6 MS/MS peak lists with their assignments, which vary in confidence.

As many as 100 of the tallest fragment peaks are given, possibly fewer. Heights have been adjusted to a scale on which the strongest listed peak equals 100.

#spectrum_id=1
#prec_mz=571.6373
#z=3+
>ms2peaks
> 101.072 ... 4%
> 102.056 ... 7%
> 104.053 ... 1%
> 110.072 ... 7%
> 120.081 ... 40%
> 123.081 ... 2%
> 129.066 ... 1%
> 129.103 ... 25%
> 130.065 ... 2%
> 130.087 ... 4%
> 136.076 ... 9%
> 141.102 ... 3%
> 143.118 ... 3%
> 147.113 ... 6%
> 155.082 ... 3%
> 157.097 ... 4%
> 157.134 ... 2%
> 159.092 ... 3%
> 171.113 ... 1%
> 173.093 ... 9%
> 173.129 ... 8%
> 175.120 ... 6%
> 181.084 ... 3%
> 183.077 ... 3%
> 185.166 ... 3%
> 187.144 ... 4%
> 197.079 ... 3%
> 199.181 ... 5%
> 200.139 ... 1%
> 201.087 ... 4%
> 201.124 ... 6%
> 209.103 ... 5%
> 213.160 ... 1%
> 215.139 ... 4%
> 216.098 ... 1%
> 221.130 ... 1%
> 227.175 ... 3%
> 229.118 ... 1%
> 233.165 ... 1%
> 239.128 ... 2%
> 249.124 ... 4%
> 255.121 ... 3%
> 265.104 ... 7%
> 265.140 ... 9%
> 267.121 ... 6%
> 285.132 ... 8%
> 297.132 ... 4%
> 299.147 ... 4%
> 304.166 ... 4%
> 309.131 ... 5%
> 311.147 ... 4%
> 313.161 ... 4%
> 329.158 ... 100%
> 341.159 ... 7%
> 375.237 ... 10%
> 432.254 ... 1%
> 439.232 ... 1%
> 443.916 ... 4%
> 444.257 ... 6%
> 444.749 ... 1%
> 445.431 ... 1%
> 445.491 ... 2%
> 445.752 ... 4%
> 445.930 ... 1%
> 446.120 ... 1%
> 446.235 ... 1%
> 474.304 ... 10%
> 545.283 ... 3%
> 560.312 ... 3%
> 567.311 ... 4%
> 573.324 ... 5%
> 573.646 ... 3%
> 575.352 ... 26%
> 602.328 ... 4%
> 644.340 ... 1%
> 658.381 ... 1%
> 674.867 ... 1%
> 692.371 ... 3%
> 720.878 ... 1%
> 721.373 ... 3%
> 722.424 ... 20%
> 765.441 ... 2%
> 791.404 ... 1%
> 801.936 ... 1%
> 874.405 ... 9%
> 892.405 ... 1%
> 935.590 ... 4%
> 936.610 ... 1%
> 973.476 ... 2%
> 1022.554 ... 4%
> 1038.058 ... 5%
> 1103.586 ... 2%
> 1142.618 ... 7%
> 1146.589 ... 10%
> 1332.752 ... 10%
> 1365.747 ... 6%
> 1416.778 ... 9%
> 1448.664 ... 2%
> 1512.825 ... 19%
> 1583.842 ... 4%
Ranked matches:
  EAFTNKSNVFTVVTR [0.99]
Mods: none | Precursor error: +0.4 ppm | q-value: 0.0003 | Taxon: Mus musculus
Annotated peaks: [(175.120, "y1"), (375.237, "y3"), (474.304, "y4"), (575.352, "y5"), (722.424, "y6"), (1022.554, "y9"), (1365.747, "y12"), (1512.825, "y13"), (1583.842, "y14"), (201.087, "b2"), (892.405, "b8"), (567.311, "y10-17^2+"), (674.867, "y12-17^2+"), (183.077, "b2-18"), (874.405, "b8-18"), (973.476, "b9-18"), (102.056, "a1"), (173.093, "a2"), (120.081, "immonium F")]

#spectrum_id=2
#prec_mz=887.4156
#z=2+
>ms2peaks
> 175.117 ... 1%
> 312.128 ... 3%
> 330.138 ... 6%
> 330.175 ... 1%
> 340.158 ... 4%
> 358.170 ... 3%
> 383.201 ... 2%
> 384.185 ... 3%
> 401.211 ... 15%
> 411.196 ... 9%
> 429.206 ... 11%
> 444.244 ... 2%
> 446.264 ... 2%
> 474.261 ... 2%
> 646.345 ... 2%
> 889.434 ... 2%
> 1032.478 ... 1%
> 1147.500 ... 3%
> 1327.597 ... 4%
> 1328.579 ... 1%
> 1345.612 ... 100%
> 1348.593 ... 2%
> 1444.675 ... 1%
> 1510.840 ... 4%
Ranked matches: unidentified

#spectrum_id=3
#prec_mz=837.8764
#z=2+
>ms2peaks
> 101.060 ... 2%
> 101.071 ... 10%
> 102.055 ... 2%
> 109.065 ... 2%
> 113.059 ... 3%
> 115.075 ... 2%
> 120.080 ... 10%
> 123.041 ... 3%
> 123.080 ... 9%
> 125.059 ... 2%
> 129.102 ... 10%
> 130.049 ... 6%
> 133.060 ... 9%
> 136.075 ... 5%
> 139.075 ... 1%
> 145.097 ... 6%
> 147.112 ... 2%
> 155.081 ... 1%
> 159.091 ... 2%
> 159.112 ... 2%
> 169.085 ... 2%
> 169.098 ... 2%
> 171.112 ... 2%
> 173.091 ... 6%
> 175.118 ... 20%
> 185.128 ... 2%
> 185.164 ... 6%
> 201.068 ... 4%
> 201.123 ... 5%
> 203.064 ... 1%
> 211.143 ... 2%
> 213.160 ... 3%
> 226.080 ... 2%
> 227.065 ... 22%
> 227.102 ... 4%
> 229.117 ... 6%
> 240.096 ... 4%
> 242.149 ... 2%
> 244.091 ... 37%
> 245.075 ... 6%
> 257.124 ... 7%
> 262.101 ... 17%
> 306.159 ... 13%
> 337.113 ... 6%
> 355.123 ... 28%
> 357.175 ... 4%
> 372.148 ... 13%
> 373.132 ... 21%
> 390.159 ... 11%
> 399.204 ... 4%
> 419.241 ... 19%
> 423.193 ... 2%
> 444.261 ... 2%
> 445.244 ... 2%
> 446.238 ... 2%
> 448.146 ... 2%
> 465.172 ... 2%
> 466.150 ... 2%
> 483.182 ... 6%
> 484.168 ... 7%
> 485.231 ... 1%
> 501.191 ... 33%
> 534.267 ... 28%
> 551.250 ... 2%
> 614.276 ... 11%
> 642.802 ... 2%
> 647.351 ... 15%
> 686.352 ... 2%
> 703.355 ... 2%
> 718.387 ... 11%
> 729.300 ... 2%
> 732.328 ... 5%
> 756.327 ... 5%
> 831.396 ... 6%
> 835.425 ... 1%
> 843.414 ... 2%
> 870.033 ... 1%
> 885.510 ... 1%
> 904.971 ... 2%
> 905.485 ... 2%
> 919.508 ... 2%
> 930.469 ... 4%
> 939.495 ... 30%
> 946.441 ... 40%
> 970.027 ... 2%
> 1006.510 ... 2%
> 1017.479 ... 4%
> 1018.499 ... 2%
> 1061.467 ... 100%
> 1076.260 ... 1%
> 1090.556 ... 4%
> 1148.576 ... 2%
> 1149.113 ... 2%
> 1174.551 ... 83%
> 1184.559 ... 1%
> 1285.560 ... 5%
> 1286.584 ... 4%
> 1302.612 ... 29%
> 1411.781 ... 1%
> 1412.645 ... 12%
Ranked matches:
  NEEQSGDSSRHSVSR [0.40]
Annotated peaks: [(175.118, "y1"), (1174.551, "y11"), (1302.612, "y12"), (244.091, "b2"), (373.132, "b3"), (501.191, "b4"), (642.802, "y12-18^2+"), (226.080, "b2-18"), (227.065, "b2-17"), (355.123, "b3-18"), (483.182, "b4-18"), (484.168, "b4-17"), (101.071, "immonium Q"), (102.055, "immonium E")]

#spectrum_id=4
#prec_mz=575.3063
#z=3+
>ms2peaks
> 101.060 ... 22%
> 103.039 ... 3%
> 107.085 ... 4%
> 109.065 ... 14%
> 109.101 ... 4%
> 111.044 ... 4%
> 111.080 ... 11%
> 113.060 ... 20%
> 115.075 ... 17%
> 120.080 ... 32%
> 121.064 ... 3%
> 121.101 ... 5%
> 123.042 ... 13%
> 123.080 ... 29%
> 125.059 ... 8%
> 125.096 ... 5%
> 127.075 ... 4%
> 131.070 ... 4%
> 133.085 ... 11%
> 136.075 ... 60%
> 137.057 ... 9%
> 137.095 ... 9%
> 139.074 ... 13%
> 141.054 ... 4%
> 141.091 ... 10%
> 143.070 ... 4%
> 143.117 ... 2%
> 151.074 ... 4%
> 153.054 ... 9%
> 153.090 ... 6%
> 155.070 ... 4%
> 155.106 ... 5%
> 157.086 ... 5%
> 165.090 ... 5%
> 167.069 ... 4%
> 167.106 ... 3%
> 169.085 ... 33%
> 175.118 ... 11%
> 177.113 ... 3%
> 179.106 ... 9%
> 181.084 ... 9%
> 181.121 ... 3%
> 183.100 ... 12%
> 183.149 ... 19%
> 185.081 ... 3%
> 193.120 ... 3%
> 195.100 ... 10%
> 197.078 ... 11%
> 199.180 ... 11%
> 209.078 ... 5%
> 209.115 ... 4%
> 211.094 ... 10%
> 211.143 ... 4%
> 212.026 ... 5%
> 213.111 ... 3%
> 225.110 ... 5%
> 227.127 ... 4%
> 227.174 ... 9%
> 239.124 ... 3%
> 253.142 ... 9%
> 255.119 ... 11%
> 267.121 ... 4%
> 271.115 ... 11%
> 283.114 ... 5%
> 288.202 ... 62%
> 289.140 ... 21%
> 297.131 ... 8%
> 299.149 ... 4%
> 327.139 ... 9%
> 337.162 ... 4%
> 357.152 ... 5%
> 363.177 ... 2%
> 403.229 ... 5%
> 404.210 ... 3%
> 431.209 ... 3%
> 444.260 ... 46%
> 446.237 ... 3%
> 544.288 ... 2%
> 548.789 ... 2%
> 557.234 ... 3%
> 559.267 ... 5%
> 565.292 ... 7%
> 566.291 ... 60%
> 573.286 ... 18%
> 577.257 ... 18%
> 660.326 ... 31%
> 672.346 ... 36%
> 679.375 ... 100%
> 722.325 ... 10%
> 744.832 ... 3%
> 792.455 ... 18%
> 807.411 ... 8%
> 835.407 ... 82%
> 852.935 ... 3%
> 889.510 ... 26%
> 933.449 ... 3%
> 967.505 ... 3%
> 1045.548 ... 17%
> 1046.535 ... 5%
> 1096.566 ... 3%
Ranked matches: no confident match

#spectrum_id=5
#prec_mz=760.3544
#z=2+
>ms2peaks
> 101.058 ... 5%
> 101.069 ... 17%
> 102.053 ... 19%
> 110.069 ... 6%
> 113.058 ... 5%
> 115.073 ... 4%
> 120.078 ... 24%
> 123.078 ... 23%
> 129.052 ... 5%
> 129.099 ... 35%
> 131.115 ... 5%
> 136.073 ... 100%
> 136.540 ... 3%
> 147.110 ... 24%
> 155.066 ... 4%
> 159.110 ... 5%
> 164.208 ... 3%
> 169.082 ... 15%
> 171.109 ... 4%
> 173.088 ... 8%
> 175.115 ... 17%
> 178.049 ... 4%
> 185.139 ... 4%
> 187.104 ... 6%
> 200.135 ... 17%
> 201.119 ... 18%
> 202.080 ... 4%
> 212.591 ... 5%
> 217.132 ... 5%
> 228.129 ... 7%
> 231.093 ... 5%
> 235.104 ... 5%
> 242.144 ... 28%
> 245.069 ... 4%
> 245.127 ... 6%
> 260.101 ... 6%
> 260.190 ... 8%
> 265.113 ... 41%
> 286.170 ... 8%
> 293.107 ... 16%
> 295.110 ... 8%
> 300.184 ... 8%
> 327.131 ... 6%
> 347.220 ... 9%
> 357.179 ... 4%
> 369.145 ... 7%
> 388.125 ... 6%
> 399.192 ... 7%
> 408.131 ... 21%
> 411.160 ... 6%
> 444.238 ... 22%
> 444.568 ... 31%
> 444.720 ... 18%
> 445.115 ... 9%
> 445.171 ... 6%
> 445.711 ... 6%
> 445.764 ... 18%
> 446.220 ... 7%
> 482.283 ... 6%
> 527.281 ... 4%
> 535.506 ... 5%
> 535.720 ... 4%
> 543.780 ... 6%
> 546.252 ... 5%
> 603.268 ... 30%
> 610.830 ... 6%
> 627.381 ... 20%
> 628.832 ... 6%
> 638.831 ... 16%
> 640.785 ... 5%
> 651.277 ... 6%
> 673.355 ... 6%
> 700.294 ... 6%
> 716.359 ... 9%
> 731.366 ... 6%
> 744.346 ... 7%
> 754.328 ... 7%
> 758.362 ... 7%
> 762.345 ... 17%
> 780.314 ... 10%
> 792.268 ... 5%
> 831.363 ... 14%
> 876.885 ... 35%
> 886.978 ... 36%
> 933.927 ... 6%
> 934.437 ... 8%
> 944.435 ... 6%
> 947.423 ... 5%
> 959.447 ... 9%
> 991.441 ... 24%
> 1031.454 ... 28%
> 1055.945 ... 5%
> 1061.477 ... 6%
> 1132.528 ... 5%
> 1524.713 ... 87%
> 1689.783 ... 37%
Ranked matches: not identified

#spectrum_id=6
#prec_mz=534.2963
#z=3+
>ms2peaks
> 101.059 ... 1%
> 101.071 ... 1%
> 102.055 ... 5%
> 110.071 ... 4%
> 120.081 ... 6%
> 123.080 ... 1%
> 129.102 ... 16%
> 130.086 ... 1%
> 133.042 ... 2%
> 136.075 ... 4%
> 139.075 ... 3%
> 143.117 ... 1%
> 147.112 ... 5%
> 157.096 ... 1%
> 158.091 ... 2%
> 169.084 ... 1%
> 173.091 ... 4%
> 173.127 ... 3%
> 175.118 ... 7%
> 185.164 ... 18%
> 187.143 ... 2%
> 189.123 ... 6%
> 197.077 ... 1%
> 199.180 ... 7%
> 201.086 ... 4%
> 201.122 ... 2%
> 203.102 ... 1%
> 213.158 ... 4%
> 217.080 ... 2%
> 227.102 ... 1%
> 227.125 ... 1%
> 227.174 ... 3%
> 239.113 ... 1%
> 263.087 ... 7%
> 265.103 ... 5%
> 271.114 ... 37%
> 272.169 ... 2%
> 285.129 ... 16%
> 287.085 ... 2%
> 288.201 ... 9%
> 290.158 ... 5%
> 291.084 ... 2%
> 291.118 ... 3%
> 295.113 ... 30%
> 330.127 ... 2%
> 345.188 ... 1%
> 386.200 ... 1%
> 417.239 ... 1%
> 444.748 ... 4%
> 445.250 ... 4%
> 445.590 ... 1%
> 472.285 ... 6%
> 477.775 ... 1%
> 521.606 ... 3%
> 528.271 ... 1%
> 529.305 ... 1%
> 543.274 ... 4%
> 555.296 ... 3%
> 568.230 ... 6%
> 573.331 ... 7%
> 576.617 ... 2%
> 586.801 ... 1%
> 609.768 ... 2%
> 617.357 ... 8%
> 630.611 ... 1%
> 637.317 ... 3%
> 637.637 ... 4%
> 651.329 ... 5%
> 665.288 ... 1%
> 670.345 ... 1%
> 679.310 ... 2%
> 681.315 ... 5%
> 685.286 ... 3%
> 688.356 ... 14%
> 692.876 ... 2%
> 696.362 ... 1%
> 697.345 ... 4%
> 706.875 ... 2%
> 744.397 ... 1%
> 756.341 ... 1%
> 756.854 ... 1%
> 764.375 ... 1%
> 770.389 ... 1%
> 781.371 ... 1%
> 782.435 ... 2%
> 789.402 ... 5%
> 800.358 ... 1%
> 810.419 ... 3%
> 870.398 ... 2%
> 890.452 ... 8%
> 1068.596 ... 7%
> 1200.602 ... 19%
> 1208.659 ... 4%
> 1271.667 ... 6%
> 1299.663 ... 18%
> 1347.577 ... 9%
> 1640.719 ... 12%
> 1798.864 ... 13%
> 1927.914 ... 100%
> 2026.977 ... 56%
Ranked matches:
  AEEKIKGVGGAC[Carbamidomethyl]VLVA [0.90]
Mods: carbamidomethylation on C12 | Precursor error: +1.0 ppm | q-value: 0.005 | Taxon: Mus musculus
Annotated peaks: [(189.123, "y2"), (201.086, "b2"), (330.127, "b3"), (1200.602, "b12"), (1299.663, "b13"), (706.875, "b14^2+"), (173.091, "a2"), (1271.667, "a13"), (102.055, "immonium E"), (133.042, "immonium C(cam)")]

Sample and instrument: Species in the dataset: Homo sapiens and Mus musculus. The study asks how polyglutamine-expanded huntingtin disrupts translation, leading to ribosome pausing, collisions and eIF5A depletion in Huntington's disease models. Proteomics was done on isolated polysomes, including RNase-digested polysomes, and on detergent-resistant aggregate fractions from HD mouse brain and cultured cells. Proteolysis: trypsin. Fragment peaks have been charge-reduced to 1+ wherever their charge could be determined.